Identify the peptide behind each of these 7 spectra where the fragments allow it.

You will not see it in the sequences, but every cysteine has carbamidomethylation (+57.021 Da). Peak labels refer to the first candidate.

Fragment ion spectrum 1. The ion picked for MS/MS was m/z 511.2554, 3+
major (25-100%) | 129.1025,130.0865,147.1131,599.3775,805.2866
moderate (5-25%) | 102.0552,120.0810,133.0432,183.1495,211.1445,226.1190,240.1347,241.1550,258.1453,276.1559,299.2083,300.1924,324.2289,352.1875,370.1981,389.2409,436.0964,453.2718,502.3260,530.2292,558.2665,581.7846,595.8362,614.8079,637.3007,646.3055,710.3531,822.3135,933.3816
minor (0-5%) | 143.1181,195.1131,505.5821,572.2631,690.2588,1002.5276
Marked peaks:
m/z 147.1131: y1 +K
m/z 276.1559: y2 +E
m/z 389.2409: y3 +I
m/z 502.3260: y4 +L
m/z 599.3775: y5 +P
m/z 300.1924: y5²⁺
m/z 129.1025: y1-H2O
m/z 130.0865: y1-NH3
m/z 258.1453: y2-H2O
m/z 240.1347: b3-H3PO4
m/z 324.2289: internal-IPL
m/z 453.2718: internal-PLIE
m/z 102.0552: immonium E
Possible peptides:
- LS(+79.97)GGST(+79.97)RIPLIEK via the M+1 peak - uncertain
- LS(+79.97)GGS(+79.97)TRIPLIEK via the M+1 peak - uncertain
Same sequence; the site is what is uncertain.

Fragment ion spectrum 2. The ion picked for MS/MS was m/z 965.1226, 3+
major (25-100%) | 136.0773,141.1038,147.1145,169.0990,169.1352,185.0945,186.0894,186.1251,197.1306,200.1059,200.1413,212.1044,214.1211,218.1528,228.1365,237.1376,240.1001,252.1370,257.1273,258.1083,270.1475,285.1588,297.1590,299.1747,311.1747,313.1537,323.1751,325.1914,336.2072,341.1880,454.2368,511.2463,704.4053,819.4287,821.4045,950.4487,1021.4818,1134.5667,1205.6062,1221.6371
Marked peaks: -
Possible peptides: none found

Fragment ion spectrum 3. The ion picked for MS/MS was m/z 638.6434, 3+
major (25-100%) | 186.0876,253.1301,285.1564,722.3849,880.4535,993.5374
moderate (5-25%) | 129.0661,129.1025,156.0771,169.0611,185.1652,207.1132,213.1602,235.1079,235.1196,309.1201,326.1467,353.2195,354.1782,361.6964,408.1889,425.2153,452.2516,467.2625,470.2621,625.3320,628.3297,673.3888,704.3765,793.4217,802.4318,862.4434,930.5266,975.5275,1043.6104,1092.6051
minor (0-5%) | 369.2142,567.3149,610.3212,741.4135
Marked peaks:
m/z 156.0771: y1 +H
m/z 253.1301: y2 +P
m/z 354.1782: y3 +T
m/z 467.2625: y4 +I
m/z 625.3320: y6 +GT
m/z 722.3849: y7 +P
m/z 361.6964: y7²⁺
m/z 793.4217: y8 +A
m/z 235.1196: y2-H2O
m/z 704.3765: y7-H2O
m/z 862.4434: y9-H3PO4
m/z 975.5275: y10-H3PO4
m/z 285.1564: internal-GQV
m/z 369.2142: internal-PGTI
m/z 470.2621: internal-PGTIT
m/z 567.3149: internal-PGTITP
Possible peptides:
- (+42.01)-DIERGQVLS(+79.97)APGTITPH via the M+1 peak - probable
Elemental formula: C79H130N23O30P

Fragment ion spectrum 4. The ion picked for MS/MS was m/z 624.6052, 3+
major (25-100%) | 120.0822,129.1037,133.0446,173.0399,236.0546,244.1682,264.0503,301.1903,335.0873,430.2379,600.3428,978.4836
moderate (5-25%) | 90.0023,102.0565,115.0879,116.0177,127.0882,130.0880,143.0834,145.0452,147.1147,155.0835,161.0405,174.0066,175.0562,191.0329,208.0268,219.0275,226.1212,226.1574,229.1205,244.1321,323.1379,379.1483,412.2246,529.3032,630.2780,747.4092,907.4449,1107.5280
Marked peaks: -
Possible peptides: unidentified

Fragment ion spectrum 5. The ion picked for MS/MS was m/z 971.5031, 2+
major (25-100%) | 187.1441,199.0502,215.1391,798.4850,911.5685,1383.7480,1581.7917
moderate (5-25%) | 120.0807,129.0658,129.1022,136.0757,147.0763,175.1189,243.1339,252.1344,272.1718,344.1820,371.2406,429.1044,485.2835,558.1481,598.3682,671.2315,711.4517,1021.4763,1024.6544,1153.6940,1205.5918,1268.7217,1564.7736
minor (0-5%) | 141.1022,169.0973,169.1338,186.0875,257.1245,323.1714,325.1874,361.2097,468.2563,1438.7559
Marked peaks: -
Possible peptides: none found

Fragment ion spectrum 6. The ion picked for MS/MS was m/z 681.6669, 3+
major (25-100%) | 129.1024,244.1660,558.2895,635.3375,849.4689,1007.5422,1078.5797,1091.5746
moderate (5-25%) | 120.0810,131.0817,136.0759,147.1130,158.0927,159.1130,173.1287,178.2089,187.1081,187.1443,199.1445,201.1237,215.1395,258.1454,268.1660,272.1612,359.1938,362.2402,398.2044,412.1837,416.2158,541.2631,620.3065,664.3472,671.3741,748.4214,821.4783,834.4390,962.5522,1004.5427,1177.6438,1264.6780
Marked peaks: -
Possible peptides: unknown

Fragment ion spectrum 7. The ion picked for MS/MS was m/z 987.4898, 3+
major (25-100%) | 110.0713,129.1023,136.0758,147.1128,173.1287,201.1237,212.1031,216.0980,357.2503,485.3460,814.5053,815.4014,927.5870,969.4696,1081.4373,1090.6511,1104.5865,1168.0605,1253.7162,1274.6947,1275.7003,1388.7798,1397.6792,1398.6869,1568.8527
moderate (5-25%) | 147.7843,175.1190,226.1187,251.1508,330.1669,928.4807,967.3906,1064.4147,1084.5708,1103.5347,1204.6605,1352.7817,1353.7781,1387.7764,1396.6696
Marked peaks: -
Possible peptides: no confident match

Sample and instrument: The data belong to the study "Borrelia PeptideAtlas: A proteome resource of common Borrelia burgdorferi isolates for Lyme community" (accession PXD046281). Taxon: Borreliella burgdorferi. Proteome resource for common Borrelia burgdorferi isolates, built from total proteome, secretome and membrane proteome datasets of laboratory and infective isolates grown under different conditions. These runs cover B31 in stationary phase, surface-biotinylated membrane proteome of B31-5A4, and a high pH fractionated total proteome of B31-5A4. Cultured spirochetes; membrane proteins enriched by surface biotinylation, total proteome fractionated by high pH reversed-phase chromatography; tryptic digests analysed by LC-MS/MS (Q Exactive and other instruments).